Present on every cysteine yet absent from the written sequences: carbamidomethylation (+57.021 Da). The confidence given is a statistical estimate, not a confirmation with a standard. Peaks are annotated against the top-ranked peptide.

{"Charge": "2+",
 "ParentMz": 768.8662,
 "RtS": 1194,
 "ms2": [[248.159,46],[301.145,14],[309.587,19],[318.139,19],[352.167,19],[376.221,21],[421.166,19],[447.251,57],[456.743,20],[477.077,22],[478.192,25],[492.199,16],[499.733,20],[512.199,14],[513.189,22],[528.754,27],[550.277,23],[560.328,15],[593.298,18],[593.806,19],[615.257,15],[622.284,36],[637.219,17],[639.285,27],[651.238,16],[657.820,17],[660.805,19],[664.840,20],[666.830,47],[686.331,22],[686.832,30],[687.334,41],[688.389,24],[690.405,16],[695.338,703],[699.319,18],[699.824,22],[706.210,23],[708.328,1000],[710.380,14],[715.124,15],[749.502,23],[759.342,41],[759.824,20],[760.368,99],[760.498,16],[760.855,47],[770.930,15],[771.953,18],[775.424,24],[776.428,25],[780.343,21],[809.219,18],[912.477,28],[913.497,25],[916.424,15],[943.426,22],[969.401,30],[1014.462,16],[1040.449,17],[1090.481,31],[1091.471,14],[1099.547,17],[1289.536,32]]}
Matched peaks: 248.159 (y2); 376.221 (y3); 447.251 (y4); 560.328 (y5); 688.389 (y6); 775.424 (y7); 912.477 (y8); 456.743 (y8++); 593.298 (y11++); 666.830 (y12++); 695.338 (y13++); 1090.481 (b10); 1289.536 (b12); 657.820 (y12-H2O++); 686.331 (y13-H2O++); 686.832 (y13-NH3++); 492.199 (b5-H2O); 421.166 (int FSAD); 687.334 (y13-NH3++ iso1)
Ranking:
- M(+15.99)GFSADHSQIAQTK (prob. 90%)
Modified residues: oxidation on M1; Elemental formula: C64H101N19O23S; Error: +9.1 ppm; Explained intensity: 38%; Backbone bonds with an ion: 10 of 13; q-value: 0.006; Protein: Major capsid protein (14, Q9B0A7); Protein positions: 1-14; Observed mass: 1535.718 Da; Residues the ladder does not order: S4-D6, T13-K14

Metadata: The sample is from Mycobacterium phage Bxb1. Experimental condition: material: purified phage particles; extract: SDS lysate, S-trap tryptic digest. Proteolytic enzyme: trypsin. The instrument was timsTOF Pro 2.